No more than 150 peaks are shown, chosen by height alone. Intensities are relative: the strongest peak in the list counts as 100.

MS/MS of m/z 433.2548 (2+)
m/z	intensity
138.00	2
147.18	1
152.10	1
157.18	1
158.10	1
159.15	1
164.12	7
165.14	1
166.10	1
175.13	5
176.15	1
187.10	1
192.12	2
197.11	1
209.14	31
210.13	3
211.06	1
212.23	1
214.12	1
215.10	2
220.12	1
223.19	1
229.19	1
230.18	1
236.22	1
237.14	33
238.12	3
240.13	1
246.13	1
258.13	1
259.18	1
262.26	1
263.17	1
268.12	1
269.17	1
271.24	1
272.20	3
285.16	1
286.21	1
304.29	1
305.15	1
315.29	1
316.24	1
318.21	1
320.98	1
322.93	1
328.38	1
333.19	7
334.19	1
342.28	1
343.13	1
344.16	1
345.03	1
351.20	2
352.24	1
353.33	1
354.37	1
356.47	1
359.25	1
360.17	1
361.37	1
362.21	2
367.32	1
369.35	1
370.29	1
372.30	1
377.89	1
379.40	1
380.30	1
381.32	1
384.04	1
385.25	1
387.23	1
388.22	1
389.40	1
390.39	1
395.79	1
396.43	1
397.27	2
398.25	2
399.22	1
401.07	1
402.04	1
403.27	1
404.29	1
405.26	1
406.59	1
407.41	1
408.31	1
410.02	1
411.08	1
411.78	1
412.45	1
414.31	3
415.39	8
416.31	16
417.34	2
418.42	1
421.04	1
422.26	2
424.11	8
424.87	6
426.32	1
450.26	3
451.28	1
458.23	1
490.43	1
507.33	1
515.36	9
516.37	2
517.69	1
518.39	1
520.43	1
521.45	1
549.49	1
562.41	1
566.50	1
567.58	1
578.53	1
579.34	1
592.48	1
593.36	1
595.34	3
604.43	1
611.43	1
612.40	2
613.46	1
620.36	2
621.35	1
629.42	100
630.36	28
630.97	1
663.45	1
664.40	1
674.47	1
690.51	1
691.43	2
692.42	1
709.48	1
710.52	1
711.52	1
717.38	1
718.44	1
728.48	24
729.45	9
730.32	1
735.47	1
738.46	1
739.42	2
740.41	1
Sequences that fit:
* HVNVGLAR	secure
PTMs: none | Mass error: +2.4 ppm | Explained intensity: 72% | Cleavages seen: 6 of 7 | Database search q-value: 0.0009 | Precursor neutral mass: 864.495 Da
Marked peaks:
y1	175.13
a2	209.14
b2	237.14
b3-H2O	333.19
b3	351.20
b3 iso1	352.24
y4	416.31
y4 iso1	417.34
a4	422.26
b4	450.26
b4 iso1	451.28
y5	515.36
y5 iso1	516.37
y6-NH3	612.40
y6-NH3 iso1	613.46
b6	620.36
b6 iso1	621.35
y6	629.42
y6 iso1	630.36
b7	691.43
b7 iso1	692.42
y7	728.48
y7 iso1	729.45

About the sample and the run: Derived from Mycobacterium tuberculosis variant bovis BCG. Vesicle proteins (10 µg) separated by 12% SDS-PAGE, Coomassie stained, 4 gel pieces per lane excised, reduced, alkylated, trypsin in-gel digested; nanoLC-MS/MS on Orbitrap Velos Pro with Advance UHPLC. Sample details: strain: BCG; material: membrane vesicles; extract: SDS-PAGE in-gel tryptic digest. Protease used: trypsin. Data acquired on LTQ Orbitrap Velos Pro. Fragments were measured at unit resolution, so match them within 0.5 m/z.